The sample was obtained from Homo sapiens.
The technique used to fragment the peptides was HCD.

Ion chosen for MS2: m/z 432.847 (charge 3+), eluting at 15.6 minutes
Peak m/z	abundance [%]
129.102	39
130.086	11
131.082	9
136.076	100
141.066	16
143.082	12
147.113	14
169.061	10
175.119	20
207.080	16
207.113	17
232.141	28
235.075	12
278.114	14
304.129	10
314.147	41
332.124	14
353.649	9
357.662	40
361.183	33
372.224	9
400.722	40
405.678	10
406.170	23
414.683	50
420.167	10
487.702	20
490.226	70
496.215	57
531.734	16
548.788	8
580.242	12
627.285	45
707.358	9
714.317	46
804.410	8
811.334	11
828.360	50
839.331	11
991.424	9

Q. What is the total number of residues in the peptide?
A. It contains 11 residues.

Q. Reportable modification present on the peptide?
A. Yes, the peptide bears oxidation on M1.

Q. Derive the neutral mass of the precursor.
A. 1295.519 Da, the result of (m/z minus 1.00728) times 3.

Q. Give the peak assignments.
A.
* 175.119 = y1 +R
* 232.141 = y2 +G
* 361.183 = y3 +E
* 490.226 = y4 +E
* 627.285 = y5 +H
* 314.147 = y5++
* 714.317 = y6 +S
* 357.662 = y6++
* 828.360 = y7 +N
* 414.683 = y7++
* 991.424 = y8 +Y
* 496.215 = y8++
* 531.734 = y9++ +A
* 235.075 = b2 +M[Oxidation]S
* 811.334 = y7-NH3
* 405.678 = y7-H2O++
* 406.170 = y7-NH3++
* 487.702 = y8-NH3++
* 207.080 = a2
* 278.114 = a3
* 136.076 = immonium Y

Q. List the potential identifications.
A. M[Oxidation]SAYNSHEEGR
How sure: secure, 99%
Other candidates: nothing close